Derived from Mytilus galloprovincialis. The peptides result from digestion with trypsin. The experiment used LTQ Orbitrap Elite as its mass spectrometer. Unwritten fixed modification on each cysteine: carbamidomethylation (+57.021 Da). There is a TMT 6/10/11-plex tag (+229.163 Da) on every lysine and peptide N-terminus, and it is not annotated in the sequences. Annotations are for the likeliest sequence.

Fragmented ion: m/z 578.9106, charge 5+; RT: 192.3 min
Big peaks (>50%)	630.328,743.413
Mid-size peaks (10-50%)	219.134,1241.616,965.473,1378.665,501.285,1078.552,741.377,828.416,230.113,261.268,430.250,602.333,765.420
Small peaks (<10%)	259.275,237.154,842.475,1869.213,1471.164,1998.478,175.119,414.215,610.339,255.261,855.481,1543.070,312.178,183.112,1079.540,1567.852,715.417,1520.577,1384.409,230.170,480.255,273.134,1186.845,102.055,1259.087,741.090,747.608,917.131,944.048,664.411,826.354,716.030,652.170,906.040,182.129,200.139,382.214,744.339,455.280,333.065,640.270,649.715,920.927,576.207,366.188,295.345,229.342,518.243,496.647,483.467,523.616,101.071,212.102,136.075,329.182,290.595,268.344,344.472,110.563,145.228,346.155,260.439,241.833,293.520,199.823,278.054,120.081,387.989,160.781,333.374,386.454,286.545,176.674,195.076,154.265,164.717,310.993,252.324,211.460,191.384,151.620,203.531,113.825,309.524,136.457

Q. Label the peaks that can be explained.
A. 175.12 is y1 +R | 312.18 is y2 +H | 610.34 is y5 +NIA | 741.38 is y6 +M | 828.42 is y7 +S | 965.47 is y8 +H | 1078.55 is y9 +L | 1241.62 is y10 +Y | 1378.67 is y11 +H | 430.25 is b2 +EA | 501.29 is b3 +A | 630.33 is b4 +E | 743.41 is b5 +I | 842.48 is b6 +V | 366.19 is y3-NH3 | 602.33 is a4 | 715.42 is a5 | 212.10 is internal-TQ-H2O | 230.11 is internal-TQ | 329.18 is internal-VTQ | 414.22 is internal-IHY | 101.07 is immonium Q | 102.06 is immonium E | 136.08 is immonium Y | 230.17 is intact tag

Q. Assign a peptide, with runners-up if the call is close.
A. EAAEIVTQVASAIHYLHSMNIAHR (almost certain)

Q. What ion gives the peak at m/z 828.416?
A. The peak at m/z 828.416 belongs to y7, i.e. the last 7 residues (SMNIAHR), charge 1+.

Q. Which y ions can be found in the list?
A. y1, y2, y5, y6, y7, y8, y9, y10 and y11.

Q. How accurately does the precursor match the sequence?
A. Calculated m/z: 578.9097; error: +1.5 ppm.